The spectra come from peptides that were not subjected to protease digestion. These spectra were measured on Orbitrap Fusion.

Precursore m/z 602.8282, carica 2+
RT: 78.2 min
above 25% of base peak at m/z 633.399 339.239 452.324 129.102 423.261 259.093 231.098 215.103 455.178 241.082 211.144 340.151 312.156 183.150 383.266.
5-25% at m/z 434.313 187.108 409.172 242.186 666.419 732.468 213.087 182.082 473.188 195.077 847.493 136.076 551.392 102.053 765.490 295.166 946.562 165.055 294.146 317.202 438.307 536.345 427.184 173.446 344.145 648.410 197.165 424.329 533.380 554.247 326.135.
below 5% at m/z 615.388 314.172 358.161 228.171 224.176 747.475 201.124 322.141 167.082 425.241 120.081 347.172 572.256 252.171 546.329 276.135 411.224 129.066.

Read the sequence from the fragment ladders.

Precursor: m/z 602.8282; charge: 2+; neutral mass: 1203.642 Da.

y series, read from the C-terminus, beginning at water plus a proton (19.018):
y1 182.082: +163.064 = Y
y2 295.166: +113.084 = L/I
y3 423.261: +128.095 = K
y4 536.345: +113.084 = L/I
y5 633.399: +97.054 = P
y6 732.468: +99.069 = V
y7 847.493: +115.025 = D
y8 946.562: +99.069 = V
Gap between the last y ion and the whole peptide (MH+): 258.09 = a gap consistent with E + E

b series, reading in from the N-terminus, initial value a proton (1.007):
b2 259.093: +258.086 = a gap consistent with E + E
b3 358.161: +99.068 = V
b4 473.188: +115.027 = D
b5 572.256: +99.068 = V

Sequence with mass gaps: <gap 258.086>VDVPLKLY. I and L are not distinguished.

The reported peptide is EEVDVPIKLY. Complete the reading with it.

258.086 Da is EE, whose residues add up to 258.085.
Peptide mass: 1203.639 Da (calculated).

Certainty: 0.99
Interpreted peaks: 633.399 [y5], 339.239 [int(PIK)], 452.324 [int(PIKL)], 423.261 [y3], 259.093 [b2], 231.098 [a2], 215.103 [int(VD)], 455.178 [b4-H2O], 241.082 [b2-H2O], 211.144 [int(PI)], 340.151 [b3-H2O], 312.156 [int(DVP)], 183.150 [int(PI-CO)], 187.108 [int(VD-CO)], 242.186 [int(IK)], 732.468 [y6], 182.082 [y1], 473.188 [b4], 847.493 [y7], 136.076 [Imm-Y], 102.053 [a1], 295.166 [y2], 946.562 [y8], 317.202 [y5²⁺], 438.307 [int(VPIK)], 536.345 [y4], 344.145 [int(EVD)], 554.247 [b5-H2O], 326.135 [int(EVD-H2O)], 314.172 [int(VDV)], 358.161 [b3], 425.241 [int(DVPI)], 572.256 [b5], 411.224 [int(VDVP)]